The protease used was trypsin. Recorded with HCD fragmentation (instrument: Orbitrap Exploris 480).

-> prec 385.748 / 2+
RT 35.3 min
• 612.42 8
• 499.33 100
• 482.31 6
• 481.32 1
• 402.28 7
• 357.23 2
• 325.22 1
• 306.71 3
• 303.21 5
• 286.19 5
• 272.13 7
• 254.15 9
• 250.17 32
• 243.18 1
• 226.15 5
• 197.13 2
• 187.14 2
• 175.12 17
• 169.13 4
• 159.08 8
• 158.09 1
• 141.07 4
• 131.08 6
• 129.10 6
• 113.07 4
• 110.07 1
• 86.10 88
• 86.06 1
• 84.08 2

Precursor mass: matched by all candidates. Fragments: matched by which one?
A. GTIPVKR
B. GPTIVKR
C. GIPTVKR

A fits best. Matched b and y fragment ions: 8 for A, 3 for B and 3 for C.

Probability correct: 0.99
Marked peaks: 175.12 -> y1; 303.21 -> y2; 402.28 -> y3; 499.33 -> y4; 250.17 -> y4++; 612.42 -> y5; 306.71 -> y5++; 159.08 -> b2; 158.09 -> y1-NH3; 286.19 -> y2-NH3; 481.32 -> y4-H2O; 482.31 -> y4-NH3; 141.07 -> b2-H2O; 254.15 -> b3-H2O; 131.08 -> a2; 169.13 -> internal PV-CO; 197.13 -> internal PV; 325.22 -> internal PVK; 84.08 -> immonium K-NH3; 86.10 -> immonium L/I